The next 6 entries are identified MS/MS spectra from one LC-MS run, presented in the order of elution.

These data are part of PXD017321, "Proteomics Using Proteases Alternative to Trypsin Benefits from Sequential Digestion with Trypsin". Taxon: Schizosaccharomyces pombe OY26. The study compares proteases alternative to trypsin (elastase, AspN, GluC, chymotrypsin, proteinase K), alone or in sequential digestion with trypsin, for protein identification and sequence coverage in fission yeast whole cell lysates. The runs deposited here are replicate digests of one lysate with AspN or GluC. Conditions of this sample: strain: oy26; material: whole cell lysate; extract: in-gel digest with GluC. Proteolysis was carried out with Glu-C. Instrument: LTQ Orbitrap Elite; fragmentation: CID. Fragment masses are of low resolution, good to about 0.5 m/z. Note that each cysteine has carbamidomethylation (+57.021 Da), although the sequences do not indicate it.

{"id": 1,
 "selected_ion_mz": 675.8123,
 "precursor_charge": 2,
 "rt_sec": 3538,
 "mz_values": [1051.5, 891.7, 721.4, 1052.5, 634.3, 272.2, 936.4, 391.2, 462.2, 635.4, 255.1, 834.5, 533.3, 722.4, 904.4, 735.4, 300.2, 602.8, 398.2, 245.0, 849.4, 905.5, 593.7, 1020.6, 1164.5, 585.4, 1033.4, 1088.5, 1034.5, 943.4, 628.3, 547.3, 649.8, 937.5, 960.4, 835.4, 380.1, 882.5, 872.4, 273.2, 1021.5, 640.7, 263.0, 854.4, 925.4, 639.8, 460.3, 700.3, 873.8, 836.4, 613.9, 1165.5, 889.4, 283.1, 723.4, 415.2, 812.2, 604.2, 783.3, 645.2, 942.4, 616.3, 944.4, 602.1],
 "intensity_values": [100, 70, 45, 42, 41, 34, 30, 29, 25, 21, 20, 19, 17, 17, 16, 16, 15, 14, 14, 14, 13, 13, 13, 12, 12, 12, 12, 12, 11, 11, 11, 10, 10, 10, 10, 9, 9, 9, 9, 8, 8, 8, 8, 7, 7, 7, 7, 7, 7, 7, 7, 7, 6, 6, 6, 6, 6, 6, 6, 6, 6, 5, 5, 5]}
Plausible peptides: {"WLDSNTTAAKDE": "confident"}
Elemental formula: C57H87N15O23; Precursor mass error: +0.1 ppm; Measured neutral mass: 1349.610 Da; Order taken from the database: D11-E12
Peak labels:
263.0	y2
391.2	y3
462.2	y4
533.3	y5
634.3	y6
735.4	y7
849.4	y8
936.4	y9
1051.5	y10
1164.5	y11
300.2	b2
415.2	b3
889.4	b8
960.4	b9
1088.5	b10
245.0	y2-H2O
1033.4	y10-H2O
700.3	b6-NH3
872.4	b8-NH3
942.4	b9-H2O
943.4	b9-NH3
272.2	a2
635.4	y6 M+1
937.5	y9 M+1
944.4	b9-NH3 M+1
1052.5	y10 M+1
1165.5	y11 M+1

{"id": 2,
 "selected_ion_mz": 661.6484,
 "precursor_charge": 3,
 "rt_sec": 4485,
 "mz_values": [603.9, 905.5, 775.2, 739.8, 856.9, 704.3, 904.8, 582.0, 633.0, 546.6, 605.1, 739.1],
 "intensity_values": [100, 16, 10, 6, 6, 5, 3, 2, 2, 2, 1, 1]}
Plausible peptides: {"SSPYAAMLAAQDAAAKCKE": "fairly confident"}
Elemental formula: C83H135N23O29S2; Precursor mass error: -0.2 ppm; Measured neutral mass: 1981.923 Da; Order taken from the database: P3-Y4, M7-L8, A9-E19
Peak labels:
582.0	y11^2+
704.3	y13^2+
739.8	y14^2+
775.2	y15^2+
904.8	y17^2+
603.9	b12^2+ or y17^3+

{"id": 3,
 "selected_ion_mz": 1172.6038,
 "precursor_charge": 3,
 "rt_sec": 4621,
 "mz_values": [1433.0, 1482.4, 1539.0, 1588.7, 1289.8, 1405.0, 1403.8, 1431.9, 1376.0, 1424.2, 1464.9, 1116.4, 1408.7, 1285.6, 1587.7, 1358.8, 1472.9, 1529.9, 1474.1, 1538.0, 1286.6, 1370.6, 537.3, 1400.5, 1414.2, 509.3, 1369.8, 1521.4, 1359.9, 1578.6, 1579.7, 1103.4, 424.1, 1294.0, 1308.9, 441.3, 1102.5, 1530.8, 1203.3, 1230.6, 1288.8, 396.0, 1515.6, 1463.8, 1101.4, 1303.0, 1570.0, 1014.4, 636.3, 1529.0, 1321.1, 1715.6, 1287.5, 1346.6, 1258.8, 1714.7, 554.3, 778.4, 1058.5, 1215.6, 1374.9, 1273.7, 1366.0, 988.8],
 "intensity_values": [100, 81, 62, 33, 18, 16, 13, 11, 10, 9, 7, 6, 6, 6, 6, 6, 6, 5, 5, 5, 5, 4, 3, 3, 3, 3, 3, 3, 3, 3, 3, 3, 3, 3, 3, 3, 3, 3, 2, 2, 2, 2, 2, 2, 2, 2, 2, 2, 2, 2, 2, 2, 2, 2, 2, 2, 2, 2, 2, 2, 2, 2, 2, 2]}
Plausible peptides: {"AGNVVIVGGGDTATVAKKYGKEDALSHVSTGGGASLE": "confident"}
Elemental formula: C150H247N43O54; Precursor mass error: -0.2 ppm; Measured neutral mass: 3514.790 Da; Order taken from the database: A1-V4, D11-A13, T14-Y19, G20-E22, A24-L25, H27-V28, S29-T30, G31-E37
Peak labels:
778.4	y9
1014.4	y11
1101.4	y12
1285.6	y14
1400.5	y15
1714.7	y18
1203.3	y24^2+
1346.6	y27^2+
1403.8	y29^2+
1431.9	y30^2+
1587.7	y33^2+
441.3	b5
554.3	b6
1369.8	b28^2+
1463.8	b30^2+
1424.2	y30-NH3^2+
424.1	b5-NH3
537.3	b6-NH3
636.3	b7-NH3
1405.0	b29-NH3^2+
1286.6	y14 M+1
1715.6	y18 M+1

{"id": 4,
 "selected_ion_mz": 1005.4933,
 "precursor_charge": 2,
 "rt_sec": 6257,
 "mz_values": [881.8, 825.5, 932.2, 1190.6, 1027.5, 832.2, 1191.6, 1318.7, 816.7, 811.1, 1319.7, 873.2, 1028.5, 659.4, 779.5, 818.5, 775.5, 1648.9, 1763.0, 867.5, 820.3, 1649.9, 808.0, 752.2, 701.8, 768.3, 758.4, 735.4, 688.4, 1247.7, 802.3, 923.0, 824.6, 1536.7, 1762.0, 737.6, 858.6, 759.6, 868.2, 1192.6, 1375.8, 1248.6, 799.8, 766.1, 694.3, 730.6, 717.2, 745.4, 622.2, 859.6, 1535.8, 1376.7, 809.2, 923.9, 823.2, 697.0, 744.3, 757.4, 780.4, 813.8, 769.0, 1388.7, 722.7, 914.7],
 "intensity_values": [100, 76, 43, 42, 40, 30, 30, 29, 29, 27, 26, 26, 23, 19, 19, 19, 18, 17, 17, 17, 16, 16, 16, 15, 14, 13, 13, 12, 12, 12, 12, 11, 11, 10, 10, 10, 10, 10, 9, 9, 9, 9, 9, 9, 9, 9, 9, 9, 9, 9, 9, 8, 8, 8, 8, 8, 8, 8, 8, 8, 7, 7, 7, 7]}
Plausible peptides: {"FVQFHPTGIYGAGCLITE": "confident"}
Elemental formula: C93H136N22O26S; Precursor mass error: +0.2 ppm; Measured neutral mass: 2008.972 Da; Order taken from the database: F1-Q3, F4-H5, P6-I9, I16-E18
Peak labels:
820.3	y8
818.5	y15^2+
659.4	b5
1027.5	b9
1190.6	b10
1247.7	b11
1318.7	b12
1375.8	b13
688.4	b13^2+
1535.8	b14
768.3	b14^2+
1648.9	b15
932.2	y17^2+ or b17^2+
1028.5	b9 M+1
1191.6	b10 M+1
1248.6	b11 M+1
1319.7	b12 M+1
1376.7	b13 M+1
1536.7	b14 M+1
1649.9	b15 M+1

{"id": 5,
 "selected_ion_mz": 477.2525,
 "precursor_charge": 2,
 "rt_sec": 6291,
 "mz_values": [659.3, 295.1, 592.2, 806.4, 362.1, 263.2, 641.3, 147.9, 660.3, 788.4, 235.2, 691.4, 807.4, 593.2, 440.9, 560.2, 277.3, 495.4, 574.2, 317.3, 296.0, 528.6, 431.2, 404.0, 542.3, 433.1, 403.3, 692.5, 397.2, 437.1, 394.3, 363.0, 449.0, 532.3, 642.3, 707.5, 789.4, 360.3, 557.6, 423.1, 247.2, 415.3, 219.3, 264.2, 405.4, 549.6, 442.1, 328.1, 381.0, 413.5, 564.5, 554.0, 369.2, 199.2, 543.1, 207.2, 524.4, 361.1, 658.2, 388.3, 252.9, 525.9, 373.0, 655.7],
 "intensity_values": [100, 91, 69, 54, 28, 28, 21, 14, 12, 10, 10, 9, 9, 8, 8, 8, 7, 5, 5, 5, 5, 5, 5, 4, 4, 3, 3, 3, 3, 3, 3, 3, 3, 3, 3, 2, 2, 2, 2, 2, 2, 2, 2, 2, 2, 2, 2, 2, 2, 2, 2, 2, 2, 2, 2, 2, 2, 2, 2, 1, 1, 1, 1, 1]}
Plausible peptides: {"VYVPTVFE": "confident"}
Elemental formula: C47H68N8O13; Precursor mass error: -0.1 ppm; Measured neutral mass: 952.490 Da; Order taken from the database: V1-Y2, P4-T5
Peak labels:
147.9	y1
295.1	y2
592.2	y5
691.4	y6
263.2	b2
362.1	b3
560.2	b5
659.3	b6
806.4	b7
574.2	y5-H2O
542.3	b5-H2O
641.3	b6-H2O
788.4	b7-H2O
235.2	a2
431.2	a4
363.0	b3 M+1
593.2	y5 M+1
642.3	b6-H2O M+1
660.3	b6 M+1
692.5	y6 M+1
789.4	b7-H2O M+1
807.4	b7 M+1

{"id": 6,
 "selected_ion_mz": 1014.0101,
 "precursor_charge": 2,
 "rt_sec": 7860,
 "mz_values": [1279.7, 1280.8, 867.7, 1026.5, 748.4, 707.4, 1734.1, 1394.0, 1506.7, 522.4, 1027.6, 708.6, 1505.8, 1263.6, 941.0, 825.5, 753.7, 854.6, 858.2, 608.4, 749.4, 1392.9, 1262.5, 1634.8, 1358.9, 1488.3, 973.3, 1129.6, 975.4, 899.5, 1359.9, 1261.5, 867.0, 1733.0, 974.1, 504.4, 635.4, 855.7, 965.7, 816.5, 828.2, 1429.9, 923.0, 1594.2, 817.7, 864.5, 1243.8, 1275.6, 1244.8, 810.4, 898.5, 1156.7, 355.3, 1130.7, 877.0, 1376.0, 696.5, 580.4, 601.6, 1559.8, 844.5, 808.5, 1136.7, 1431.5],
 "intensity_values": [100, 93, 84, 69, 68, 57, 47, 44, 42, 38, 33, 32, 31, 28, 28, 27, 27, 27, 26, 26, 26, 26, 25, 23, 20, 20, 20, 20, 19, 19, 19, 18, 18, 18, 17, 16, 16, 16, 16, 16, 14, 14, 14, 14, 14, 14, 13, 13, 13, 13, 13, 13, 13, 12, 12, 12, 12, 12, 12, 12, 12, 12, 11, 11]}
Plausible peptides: {"VFSTYADNQPGVLIQVFE": "confident"}
Elemental formula: C94H139N21O29; Precursor mass error: +0.4 ppm; Measured neutral mass: 2026.006 Da; Order taken from the database: V1-Y5, P10-V12, Q15-V16, F17-E18
Peak labels:
522.4	y4
635.4	y5
748.4	y6
1129.6	y10
1243.8	y11
1358.9	y12
1429.9	y13
898.5	b8
1026.5	b9
1279.7	b12
1392.9	b13
1505.8	b14
1733.0	b16
504.4	y4-H2O
580.4	b5-H2O
1261.5	b12-H2O
749.4	y6 M+1
1027.6	b9 M+1
1130.7	y10 M+1
1244.8	y11 M+1
1280.8	b12 M+1
1359.9	y12 M+1